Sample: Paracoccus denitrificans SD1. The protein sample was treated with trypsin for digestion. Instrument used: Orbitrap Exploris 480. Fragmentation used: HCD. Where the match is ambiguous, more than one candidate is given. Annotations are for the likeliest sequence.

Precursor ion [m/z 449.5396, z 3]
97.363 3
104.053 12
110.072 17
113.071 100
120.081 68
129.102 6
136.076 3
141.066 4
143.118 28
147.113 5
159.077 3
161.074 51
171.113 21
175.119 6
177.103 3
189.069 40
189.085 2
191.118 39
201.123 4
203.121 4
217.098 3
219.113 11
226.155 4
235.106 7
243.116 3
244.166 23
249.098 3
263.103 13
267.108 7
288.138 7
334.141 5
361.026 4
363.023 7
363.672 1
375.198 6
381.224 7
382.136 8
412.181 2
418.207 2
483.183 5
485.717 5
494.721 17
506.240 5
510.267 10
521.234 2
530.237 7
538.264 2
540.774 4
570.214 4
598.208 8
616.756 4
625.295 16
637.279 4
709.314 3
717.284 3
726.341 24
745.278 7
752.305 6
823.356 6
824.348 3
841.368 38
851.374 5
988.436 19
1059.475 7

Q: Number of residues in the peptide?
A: A total of 12 residues.

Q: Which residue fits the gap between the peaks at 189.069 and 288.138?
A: The step is 99.069; valine (V) has residue mass 99.068 and matches it.

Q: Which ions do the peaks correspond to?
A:
147.113: y1 +K
244.166: y2 +P
381.224: y3 +H
191.118: y3++
510.267: y4 +E
625.295: y5 +D
726.341: y6 +T
363.672: y6++
841.368: y7 +D
988.436: y8 +F
494.721: y8++
1059.475: y9 +A
530.237: y9++
189.069: b2 +GM
288.138: b3 +V
506.240: b5 +AF
129.102: y1-H2O
226.155: y2-H2O
709.314: y6-NH3
823.356: y7-H2O
824.348: y7-NH3
412.181: y7-H2O++
485.717: y8-H2O++
521.234: y9-H2O++
161.074: a2
143.118: int. VA-CO
171.113: int. VA
219.113: int. AF
235.106: int. FD-CO
249.098: int. EH-H2O
263.103: int. FD
267.108: int. EH
334.141: int. AFD
382.136: int. DEH
483.183: int. TDEH
104.053: imm. M
110.072: imm. H
120.081: imm. F

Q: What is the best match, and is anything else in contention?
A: GMVAFDTDEHPK
Conf.: 0.99

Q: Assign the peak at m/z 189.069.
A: mz=189.069; ion=b2; description=the first 2 residues (GM), charge 1+